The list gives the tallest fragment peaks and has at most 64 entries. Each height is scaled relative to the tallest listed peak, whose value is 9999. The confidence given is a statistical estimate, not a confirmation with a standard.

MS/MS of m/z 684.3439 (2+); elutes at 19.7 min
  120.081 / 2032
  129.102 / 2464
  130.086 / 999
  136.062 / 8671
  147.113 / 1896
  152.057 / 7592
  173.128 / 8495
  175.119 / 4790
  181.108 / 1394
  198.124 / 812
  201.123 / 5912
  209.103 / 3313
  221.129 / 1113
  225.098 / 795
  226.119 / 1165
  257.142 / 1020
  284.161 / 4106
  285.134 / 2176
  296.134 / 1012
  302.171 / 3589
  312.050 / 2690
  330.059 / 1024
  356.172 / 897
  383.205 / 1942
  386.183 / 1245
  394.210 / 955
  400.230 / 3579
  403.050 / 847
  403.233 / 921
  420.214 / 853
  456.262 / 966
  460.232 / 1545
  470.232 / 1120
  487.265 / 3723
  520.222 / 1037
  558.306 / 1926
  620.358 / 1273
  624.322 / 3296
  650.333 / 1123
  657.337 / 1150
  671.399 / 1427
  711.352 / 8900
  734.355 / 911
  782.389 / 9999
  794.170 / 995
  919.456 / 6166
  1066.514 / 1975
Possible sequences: {"SLTFHASHSPQR": "firm, 99%"}
Calculated mass: 1366.6742 Da; Mass error: -0.7 ppm; Organism: Proteus mirabilis; Precursor neutral mass: 1366.673 Da; Order taken from the database: S1-L2, P10-Q11
Marked peaks:
y1 175.119
y3 400.230
y4 487.265
y5 624.322
y6 711.352
y7 782.389
y8 919.456
y8++ 460.232
y9 1066.514
b2 201.123
b3 302.171
b6 657.337
y3-NH3 383.205
y4-NH3 470.232
b3-H2O 284.161
a2 173.128
internal HA-CO 181.108
internal PQ-CO 198.124
internal HA 209.103
internal SH 225.098
internal PQ 226.119
internal FH-CO 257.142
internal FH 285.134
internal HAS 296.134
internal FHA 356.172
internal TFH 386.183
F immonium 120.081

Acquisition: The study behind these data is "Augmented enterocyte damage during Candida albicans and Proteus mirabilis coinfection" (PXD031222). The study covers Candida albicans and Proteus mirabilis HI4320. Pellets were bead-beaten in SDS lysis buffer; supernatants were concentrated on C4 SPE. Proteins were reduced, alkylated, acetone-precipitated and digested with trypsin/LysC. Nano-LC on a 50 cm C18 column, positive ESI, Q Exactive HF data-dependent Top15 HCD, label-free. Recorded for this sample: strain: HI4320; medium: KBM cell culture medium; treatment: none (unconditioned medium); time: 5 h. Enzymatic digestion was performed using trypsin. Instrument | Q Exactive HF.